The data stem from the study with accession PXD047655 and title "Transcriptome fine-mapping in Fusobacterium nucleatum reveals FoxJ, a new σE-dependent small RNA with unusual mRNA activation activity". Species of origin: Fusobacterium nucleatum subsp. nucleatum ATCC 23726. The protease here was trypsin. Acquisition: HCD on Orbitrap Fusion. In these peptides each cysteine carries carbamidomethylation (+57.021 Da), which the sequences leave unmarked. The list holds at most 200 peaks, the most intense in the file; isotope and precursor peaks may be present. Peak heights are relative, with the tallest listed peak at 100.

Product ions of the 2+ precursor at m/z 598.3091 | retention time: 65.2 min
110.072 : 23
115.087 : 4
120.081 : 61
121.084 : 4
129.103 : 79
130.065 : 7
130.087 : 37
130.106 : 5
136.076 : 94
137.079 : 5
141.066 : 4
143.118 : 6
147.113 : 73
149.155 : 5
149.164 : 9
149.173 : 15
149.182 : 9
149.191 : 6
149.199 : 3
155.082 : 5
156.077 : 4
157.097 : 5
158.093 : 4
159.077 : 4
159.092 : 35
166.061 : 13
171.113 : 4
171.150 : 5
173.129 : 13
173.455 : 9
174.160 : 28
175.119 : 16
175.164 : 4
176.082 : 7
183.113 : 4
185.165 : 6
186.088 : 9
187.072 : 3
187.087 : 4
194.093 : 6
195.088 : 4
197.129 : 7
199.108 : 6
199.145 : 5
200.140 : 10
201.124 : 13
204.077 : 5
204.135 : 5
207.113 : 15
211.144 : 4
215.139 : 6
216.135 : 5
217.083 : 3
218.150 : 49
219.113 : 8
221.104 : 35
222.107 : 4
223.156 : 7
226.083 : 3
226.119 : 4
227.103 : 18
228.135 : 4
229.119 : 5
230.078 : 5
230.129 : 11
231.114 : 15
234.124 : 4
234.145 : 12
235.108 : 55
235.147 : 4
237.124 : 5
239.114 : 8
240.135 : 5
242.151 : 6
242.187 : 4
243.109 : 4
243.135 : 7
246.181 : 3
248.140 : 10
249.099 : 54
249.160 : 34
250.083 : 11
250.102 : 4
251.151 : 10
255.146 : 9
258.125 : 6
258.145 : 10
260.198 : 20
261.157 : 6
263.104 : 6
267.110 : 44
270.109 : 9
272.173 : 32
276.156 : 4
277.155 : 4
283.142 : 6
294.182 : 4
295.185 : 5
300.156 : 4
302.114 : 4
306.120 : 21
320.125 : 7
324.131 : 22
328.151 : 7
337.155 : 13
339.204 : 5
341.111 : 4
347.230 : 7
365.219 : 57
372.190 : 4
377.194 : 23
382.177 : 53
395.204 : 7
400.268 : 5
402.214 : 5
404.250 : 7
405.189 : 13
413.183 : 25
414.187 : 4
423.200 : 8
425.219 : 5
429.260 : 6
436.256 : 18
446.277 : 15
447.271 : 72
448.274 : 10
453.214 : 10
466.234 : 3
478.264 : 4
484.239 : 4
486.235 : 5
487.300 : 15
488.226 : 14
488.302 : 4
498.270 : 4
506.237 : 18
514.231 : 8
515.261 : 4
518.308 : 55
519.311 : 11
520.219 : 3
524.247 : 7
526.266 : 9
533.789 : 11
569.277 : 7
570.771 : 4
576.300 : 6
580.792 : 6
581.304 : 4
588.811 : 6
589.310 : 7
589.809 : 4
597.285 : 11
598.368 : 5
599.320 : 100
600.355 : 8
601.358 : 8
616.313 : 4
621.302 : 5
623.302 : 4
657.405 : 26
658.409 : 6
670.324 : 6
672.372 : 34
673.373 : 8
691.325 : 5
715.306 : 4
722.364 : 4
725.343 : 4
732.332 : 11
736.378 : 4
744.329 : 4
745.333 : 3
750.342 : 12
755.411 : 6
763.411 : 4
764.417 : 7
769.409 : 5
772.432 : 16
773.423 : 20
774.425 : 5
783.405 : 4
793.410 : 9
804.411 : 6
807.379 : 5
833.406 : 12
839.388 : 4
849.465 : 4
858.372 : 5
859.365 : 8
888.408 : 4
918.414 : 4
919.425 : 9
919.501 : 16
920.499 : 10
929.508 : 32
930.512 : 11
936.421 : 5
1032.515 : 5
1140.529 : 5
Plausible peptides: {"EHGVTPEWIK": "99%"}
Chemical formula: C55H82N14O16
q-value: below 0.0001
From protein: Acetyl-CoA C-acetyltransferase (atoB, D5RE94)
Residues: 334-343
Organism: Fusobacterium nucleatum
Precursor neutral mass: 1194.604 Da
Order not shown by the fragments: none
Assignments: 110.07 = Imm-H, 129.10 = y_1-H2O, 130.09 = y_1-NH3, 130.11 = y_1-H2O iso1, 147.11 = y_1, 159.09 = Imm-W, 239.11 = a_2, 240.14 = internal GVT-H2O, 242.19 = y_2-H2O, 249.10 = b_2-H2O, 250.10 = b_2-H2O iso1, 258.15 = internal GVT, 260.20 = y_2, 267.11 = b_2, 306.12 = b_3-H2O, 324.13 = b_3, 328.15 = internal TPE, 395.20 = a_4, 405.19 = b_4-H2O, 413.18 = internal PEW, 414.19 = internal PEW iso1, 423.20 = b_4, 446.28 = y_3, 506.24 = b_5-H2O, 514.23 = internal TPEW, 524.25 = b_5, 526.27 = internal PEWI, 533.79 = y_9²⁺, 589.31 = precursor-H2O²⁺, 589.81 = precursor-H2O²⁺ iso1, 621.30 = b_6, 672.37 = y_5, 673.37 = y_5 iso1, 732.33 = b_7-H2O, 750.34 = b_7, 755.41 = y_6-H2O, 773.42 = y_6, 774.43 = y_6 iso1, 918.41 = b_8-H2O, 929.51 = y_8, 930.51 = y_8 iso1, 936.42 = b_8